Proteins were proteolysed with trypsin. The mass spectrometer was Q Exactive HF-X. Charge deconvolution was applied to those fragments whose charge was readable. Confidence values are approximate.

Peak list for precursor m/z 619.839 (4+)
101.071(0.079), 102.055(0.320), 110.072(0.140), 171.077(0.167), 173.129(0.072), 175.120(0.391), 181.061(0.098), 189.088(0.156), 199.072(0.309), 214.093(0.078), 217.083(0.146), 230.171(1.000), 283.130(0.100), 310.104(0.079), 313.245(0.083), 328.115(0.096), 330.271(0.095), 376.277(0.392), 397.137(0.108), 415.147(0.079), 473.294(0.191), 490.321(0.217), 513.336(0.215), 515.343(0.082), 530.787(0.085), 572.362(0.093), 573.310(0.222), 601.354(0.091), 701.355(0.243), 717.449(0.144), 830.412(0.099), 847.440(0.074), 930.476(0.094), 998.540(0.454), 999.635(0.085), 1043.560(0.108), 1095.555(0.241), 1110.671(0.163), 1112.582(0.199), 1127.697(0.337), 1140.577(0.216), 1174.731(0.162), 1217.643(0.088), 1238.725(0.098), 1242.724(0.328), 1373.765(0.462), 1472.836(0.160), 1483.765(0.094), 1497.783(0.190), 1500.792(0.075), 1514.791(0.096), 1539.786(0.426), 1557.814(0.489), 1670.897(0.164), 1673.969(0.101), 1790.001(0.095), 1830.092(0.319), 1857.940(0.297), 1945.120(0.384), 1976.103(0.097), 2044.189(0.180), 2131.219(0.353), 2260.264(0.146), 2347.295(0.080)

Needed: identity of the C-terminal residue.
K, that is, lysine.

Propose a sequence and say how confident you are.
ESESVDK(tmt)VMDQK(tmt)EHK(tmt)
ID confidence: 99%
Other candidates: none found

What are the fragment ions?
101.071: Imm-Q, 102.055: a1+, 110.072: Imm-H, 189.088: a2+, 199.072: b2-H2O+, 217.083: b2+, 230.171: whole tag, 328.115: b3-H2O+, 376.277: y1+, 415.147: b4-H2O+, 513.336: y2+, 572.362: internal VDK(tmt), 601.354: internal DQK(tmt), 999.635: y4+, 1110.671: y5-NH3+, 1127.697: y5+, 1242.724: y6+, 1373.765: y7+, 1472.836: y8+, 1830.092: y9+, 1945.120: y10+, 2044.189: y11+, 2131.219: y12+, 2260.264: y13+, 2347.295: y14+

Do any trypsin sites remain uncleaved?
The missed-cleavage count is 2, with no cut after K7 and K12.